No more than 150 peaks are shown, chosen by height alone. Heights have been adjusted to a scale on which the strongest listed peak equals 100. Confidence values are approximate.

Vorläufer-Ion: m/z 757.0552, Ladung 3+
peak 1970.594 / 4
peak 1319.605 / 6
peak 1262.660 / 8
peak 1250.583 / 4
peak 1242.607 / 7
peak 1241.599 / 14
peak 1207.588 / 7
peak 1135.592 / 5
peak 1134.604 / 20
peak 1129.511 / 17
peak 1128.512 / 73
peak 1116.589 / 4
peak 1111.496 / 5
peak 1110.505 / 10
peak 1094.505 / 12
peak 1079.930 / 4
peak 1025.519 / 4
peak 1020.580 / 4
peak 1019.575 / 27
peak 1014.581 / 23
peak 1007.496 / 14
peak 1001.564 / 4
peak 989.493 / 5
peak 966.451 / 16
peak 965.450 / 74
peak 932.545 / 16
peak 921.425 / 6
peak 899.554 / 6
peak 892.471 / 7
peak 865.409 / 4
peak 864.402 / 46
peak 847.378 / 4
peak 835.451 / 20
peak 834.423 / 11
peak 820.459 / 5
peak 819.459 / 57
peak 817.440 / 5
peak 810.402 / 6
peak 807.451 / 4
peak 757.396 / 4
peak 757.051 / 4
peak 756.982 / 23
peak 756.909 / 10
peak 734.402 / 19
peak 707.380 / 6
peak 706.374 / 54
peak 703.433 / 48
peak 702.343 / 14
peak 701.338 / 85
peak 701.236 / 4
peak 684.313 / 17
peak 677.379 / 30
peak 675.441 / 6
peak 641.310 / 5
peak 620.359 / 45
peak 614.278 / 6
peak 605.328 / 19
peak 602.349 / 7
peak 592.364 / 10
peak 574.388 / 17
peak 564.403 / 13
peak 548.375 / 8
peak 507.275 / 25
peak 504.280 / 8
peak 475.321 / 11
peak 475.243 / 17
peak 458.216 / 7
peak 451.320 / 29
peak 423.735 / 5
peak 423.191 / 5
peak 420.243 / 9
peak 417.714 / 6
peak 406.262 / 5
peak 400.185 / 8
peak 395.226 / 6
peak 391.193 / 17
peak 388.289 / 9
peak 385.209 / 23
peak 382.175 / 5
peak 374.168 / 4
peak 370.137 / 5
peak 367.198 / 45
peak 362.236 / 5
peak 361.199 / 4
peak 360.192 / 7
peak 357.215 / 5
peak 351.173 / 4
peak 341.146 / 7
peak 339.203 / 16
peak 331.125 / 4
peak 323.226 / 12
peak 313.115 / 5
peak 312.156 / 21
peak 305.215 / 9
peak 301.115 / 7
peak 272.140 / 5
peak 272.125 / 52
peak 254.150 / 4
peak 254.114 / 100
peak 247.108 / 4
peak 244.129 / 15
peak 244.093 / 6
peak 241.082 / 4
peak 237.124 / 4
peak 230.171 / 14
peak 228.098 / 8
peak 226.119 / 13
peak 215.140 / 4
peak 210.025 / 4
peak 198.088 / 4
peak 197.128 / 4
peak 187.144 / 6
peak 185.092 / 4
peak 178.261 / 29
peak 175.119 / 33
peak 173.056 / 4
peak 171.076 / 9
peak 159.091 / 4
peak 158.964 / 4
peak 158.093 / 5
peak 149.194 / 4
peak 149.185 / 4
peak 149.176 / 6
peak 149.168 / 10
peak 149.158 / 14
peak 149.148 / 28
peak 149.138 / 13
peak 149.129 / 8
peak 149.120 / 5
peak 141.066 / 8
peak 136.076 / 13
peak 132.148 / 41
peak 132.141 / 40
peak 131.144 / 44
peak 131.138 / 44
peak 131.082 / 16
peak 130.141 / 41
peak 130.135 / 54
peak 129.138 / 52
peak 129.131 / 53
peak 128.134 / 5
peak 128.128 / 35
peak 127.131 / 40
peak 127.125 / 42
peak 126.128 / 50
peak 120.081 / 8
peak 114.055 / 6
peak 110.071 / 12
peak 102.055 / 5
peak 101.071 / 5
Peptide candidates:
1. (+304.21)-DSIGGTGDQDSLLTTLSER (prob. 99%)
Mass error: +1.4 ppm | Share of listed intensity explained: 45% | Backbone bonds with an ion: 17 of 18 | From protein: Unconventional myosin-XVIIIa (Myo18a, A0A4Y5WWJ7) | Organism: Mus musculus
Peaks accounted for:
m/z 819.459: y7
m/z 706.374: y6
m/z 130.135: reporter ion
m/z 129.131: reporter ion
m/z 129.138: reporter ion
m/z 126.128: reporter ion
m/z 620.359: b3
m/z 131.138: reporter ion
m/z 131.144: reporter ion
m/z 127.125: reporter ion
m/z 130.141: reporter ion
m/z 132.148: reporter ion
m/z 127.131: reporter ion
m/z 132.141: reporter ion
m/z 128.128: reporter ion
m/z 175.119: y1
m/z 677.379: b4
m/z 1019.575: y9
m/z 507.275: b2
m/z 835.451: b6
m/z 1134.604: y10
m/z 734.402: b5
m/z 605.328: y5
m/z 391.193: y3
m/z 932.545: y8
m/z 244.129: y4-NH3(2+)
m/z 1007.496: b8
m/z 592.364: a3
m/z 420.243: b1
m/z 305.215: whole tag
m/z 1262.660: y11
m/z 504.280: y4
m/z 892.471: b7
m/z 301.115: internal GDQ
m/z 602.349: b3-H2O
m/z 1319.605: b11-H2O
m/z 707.380: y6 M+1
m/z 313.115: internal QDS-H2O
m/z 817.440: b6-H2O
m/z 101.071: imm. Q
m/z 102.055: imm. E
m/z 158.093: y1-NH3
m/z 820.459: y7 M+1
m/z 128.134: reporter ion
m/z 989.493: b8-H2O
m/z 331.125: internal QDS
m/z 374.168: y3-NH3
m/z 1020.580: y9 M+1
m/z 757.051: parent(3+)
m/z 1116.589: y10-H2O
m/z 1001.564: y9-H2O
m/z 807.451: a6
m/z 1250.583: b10

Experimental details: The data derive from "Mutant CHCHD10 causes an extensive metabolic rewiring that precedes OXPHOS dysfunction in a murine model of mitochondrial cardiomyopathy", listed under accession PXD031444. Material from Mus musculus was analysed. Recorded for this sample: material: heart. Proteolytic enzyme: trypsin. MS2 spectra: HCD, acquired on Orbitrap Fusion Lumos.